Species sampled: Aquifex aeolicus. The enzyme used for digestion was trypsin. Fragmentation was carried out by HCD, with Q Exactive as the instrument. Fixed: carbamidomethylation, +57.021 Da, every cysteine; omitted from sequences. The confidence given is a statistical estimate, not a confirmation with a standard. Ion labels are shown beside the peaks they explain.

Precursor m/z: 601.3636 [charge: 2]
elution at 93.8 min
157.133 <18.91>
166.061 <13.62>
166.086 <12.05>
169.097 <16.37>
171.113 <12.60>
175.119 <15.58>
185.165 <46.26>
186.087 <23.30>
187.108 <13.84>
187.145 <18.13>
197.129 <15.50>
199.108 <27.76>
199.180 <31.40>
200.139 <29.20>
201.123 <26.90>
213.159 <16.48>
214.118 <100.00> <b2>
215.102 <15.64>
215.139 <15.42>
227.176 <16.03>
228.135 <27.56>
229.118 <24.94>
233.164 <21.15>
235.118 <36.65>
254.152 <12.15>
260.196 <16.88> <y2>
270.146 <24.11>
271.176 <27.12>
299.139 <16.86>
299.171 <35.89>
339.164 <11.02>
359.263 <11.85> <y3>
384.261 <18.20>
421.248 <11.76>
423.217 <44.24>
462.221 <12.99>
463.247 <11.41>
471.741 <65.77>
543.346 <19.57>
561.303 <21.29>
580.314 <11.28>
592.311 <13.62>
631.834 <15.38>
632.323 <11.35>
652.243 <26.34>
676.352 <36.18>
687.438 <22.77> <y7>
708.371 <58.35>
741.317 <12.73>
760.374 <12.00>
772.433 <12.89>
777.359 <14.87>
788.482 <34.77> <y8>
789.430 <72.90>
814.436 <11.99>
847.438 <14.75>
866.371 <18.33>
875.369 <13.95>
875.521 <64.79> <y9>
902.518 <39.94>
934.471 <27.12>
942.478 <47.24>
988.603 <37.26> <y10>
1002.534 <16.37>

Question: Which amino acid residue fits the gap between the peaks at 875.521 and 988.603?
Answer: The gap equals 113.082 and corresponds to leucine or isoleucine (L/I), which has a residue mass of 113.084.

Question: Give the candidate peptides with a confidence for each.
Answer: VNLSTSGALVLK (prob. 0.99)
Probable second peptide in the scan: GGALILTEEGIK (2+, m/z 600.85): 186.087 [b3]; 299.171 [b4]; 676.352 [y6]; 789.430 [y7]; 902.518 [y8]